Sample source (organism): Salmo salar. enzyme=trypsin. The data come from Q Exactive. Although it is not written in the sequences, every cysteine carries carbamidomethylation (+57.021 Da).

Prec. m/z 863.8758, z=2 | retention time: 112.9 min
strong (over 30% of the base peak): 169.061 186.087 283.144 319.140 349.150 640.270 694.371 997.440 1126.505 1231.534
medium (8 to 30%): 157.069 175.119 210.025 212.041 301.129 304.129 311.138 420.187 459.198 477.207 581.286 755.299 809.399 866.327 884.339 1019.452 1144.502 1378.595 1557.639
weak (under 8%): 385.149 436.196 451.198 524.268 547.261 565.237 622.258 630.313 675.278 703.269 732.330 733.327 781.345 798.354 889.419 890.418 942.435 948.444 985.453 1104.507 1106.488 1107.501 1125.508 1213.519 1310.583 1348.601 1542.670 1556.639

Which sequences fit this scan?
{"GQYFSFLEDYGTHY": "very strong, 99%"}

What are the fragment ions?
  169.06 b2-NH3
  186.09 b2
  283.14 YF-CO internal
  301.13 y2-H2O
  311.14 YF internal
  319.14 y2
  349.15 b3
  420.19 y3
  459.20 y4-H2O
  477.21 y4
  565.24 b5-H2O
  622.26 y5-H2O
  640.27 y5
  755.30 y6
  866.33 y7-H2O
  884.34 y7
  997.44 y8
  1144.50 y9
  1213.52 y10-H2O
  1231.53 y10
  1378.60 y11

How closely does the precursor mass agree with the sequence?
With a calculated m/z of 863.8728, the error comes to +3.4 ppm.

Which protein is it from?
Complement component C9 (c9, A0A1S3LT49), residues 331 to 344.

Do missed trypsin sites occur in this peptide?
Missed sites: 0.